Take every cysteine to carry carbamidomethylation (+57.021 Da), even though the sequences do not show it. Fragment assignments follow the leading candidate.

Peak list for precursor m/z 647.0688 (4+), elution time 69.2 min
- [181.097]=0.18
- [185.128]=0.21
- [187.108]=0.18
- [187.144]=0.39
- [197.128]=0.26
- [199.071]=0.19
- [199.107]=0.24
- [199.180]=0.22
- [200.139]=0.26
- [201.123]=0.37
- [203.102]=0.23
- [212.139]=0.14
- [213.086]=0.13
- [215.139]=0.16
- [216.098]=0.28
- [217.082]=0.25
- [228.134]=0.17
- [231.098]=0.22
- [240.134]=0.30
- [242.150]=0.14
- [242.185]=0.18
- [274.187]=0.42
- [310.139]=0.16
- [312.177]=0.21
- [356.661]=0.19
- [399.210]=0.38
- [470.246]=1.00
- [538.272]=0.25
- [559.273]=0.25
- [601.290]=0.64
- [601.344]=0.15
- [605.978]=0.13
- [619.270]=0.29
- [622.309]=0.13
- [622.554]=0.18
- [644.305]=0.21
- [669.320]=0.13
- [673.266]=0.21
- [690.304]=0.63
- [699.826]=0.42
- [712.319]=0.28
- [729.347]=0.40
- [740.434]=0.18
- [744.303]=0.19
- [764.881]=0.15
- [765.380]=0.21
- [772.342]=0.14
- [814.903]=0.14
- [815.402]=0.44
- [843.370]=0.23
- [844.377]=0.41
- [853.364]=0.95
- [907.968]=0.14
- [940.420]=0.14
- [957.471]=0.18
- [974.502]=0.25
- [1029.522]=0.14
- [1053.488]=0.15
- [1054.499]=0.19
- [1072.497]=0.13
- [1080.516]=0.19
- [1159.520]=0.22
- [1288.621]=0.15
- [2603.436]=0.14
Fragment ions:
312.177  y2
399.210  y3
470.246  y4
601.290  y5
729.347  y6
844.377  y7
957.471  y8
1072.497  y9
1159.520  y10
644.305  y11²⁺
764.881  y13²⁺
815.402  y14²⁺
197.128  b2
772.342  b7
843.370  b8
814.903  b15²⁺
712.319  y6-NH3
356.661  y6-NH3²⁺
940.420  y8-NH3
699.826  y12-NH3²⁺
673.266  int. PTESEE
765.380  y13²⁺ M+1
Peptide call: VPTESEEALTLQKSDLDQMASHR, almost certain, 99%
PTMs: none
Elemental formula: C107H177N31O41S
Error: +0.8 ppm
Backbone bonds with an ion: 15 of 22
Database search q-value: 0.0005
Protein: Anion exchange protein (A4K8Z5)
Observed mass: 2584.246 Da
Stretches of unproven order: V1-P2, T3-E7, L11-Q12, H22-R23

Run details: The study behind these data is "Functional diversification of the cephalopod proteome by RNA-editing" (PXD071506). Species in the dataset: Homo sapiens and Doryteuthis pealeii. The protease used was trypsin. Peptides were fragmented with HCD and the spectra were recorded on Orbitrap Exploris 480.